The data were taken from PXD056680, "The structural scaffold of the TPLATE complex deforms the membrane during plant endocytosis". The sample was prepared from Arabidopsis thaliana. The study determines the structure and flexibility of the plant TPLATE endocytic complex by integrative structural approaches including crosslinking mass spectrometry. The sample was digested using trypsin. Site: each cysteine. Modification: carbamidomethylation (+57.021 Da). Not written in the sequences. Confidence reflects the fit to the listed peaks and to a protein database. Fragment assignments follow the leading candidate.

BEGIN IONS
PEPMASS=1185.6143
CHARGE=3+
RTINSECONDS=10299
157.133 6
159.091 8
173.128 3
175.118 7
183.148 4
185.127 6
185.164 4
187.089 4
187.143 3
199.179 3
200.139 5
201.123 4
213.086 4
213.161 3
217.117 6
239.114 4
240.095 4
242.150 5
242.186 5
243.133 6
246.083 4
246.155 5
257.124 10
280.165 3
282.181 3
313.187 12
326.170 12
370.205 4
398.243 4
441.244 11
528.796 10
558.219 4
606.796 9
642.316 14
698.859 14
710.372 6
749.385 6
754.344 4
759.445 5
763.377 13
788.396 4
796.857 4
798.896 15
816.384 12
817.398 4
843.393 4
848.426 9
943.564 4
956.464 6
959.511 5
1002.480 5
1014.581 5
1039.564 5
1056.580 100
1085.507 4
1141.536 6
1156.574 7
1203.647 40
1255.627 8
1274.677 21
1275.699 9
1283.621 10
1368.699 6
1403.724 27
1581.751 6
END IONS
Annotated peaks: y1 at 175.118, y2 at 246.155, y7 at 749.385, y10 at 1056.580, y10++ at 528.796, y11 at 1203.647, y12 at 1274.677, y13 at 1403.724, b2 at 185.127, b3 at 313.187, b4 at 441.244, b7 at 816.384, b10 at 1141.536, b12 at 1283.621, y10-NH3 at 1039.564, a2 at 157.133, a12 at 1255.627, internal PD at 213.086, internal LQ at 242.150, internal LE at 243.133, internal QQ at 257.124, internal PDL at 326.170, internal LQQ at 370.205
Putative peptide: ALQQPDYPDLAALEAVLETIEAFPPIVFAGEAR (prob. 0.90)
PTMs: none | Intensity explained: 58% | Cleavages seen: 13 of 32 | Residues whose order the peaks leave open: A1-L2, P5-Y7, P8-L10, L13-I20, P24-I26, V27-E31